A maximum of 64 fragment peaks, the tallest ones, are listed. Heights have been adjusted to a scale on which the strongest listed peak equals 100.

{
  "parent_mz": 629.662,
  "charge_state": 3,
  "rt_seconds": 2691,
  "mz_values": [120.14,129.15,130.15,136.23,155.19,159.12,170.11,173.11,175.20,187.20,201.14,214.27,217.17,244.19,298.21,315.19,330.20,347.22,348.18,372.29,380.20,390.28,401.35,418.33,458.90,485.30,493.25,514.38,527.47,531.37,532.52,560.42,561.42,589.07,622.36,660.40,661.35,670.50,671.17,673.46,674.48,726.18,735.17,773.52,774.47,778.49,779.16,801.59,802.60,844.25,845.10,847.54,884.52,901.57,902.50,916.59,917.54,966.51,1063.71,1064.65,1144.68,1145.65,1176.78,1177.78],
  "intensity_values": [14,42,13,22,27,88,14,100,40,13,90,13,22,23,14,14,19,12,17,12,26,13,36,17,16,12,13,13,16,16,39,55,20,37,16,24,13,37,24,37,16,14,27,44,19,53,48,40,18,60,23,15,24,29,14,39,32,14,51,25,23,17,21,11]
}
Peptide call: AEMSEYLFDKLGLSKR
Probability correct: 99%
Alternatives: -
PTMs: none
Formula: C84H135N21O26S
Matched intensity: 52%
Backbone bonds with an ion: 12 of 15
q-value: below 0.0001
Protein: Integration host factor subunit alpha (ihfA, P0A6X9)
Protein positions: 6-21
Species: Escherichia coli
Order not fixed by the main ion series: A1-E2, G12-L13, S14-K15
Annotation: 120.14 (imm F) | 136.23 (imm Y) | 173.11 (a2) | 175.20 (y1) | 201.14 (b2) | 372.29 (y3-H2O) | 390.28 (y3) | 401.35 (y7^2) | 458.90 (y8^2) | 532.52 (y9^2) | 560.42 (y5) | 561.42 (y5 isotope) | 589.07 (y10^2) | 670.50 (y11^2) | 673.46 (y6) | 674.48 (y6 isotope) | 735.17 (y12^2) | 778.49 (y13^2) | 801.59 (y7) | 802.60 (y7 isotope) | 844.25 (y14^2) | 916.59 (y8) | 1063.71 (y9) | 1064.65 (y9 isotope) | 1176.78 (y10) | 1177.78 (y10 isotope)

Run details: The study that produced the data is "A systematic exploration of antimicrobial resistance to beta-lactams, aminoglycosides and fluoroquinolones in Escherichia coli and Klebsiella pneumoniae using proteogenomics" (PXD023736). Sample: Escherichia coli. Overnight Mueller-Hinton II broth cultures pelleted; lysis in deoxycholate buffer with heat and sonication, reduction, alkylation, acetone precipitation, trypsin digestion; nano-LC C18 90-min gradient, Orbitrap Fusion Lumos DDA, HCD with ion trap MS/MS. Peptides were produced with trypsin as the protease. Spectra were recorded on Orbitrap Fusion Lumos using HCD fragmentation. Fragments were measured at unit resolution, so match them within 0.5 m/z.